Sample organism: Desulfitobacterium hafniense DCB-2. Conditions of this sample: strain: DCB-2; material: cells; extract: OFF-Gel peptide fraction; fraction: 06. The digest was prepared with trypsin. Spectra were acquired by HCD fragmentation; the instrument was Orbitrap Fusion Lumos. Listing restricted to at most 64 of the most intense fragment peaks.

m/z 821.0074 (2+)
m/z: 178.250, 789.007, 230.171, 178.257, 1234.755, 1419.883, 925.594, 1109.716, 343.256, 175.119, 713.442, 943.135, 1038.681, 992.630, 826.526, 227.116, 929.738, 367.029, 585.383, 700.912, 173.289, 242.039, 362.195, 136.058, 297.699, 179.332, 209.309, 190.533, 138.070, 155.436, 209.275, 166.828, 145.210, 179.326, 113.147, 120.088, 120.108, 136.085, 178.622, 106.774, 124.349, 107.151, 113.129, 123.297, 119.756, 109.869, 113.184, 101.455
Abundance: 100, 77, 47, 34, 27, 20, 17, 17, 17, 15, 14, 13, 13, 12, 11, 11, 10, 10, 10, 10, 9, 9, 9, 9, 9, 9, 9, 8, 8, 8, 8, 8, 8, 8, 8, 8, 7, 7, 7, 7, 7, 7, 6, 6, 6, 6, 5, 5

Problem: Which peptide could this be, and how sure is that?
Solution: [+229.1629]-ILEQIVLALPM[+15.9949]R
ID confidence: 99%

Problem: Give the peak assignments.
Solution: 175.119 y1; 230.171 tag ion; 343.256 b1; 585.383 b3; 713.442 b4; 789.007 p-CH4SO 2+; 826.526 b5; 925.594 b6; 992.630 y9-CH4SO; 1038.681 b7; 1109.716 b8; 1234.755 y11-CH4SO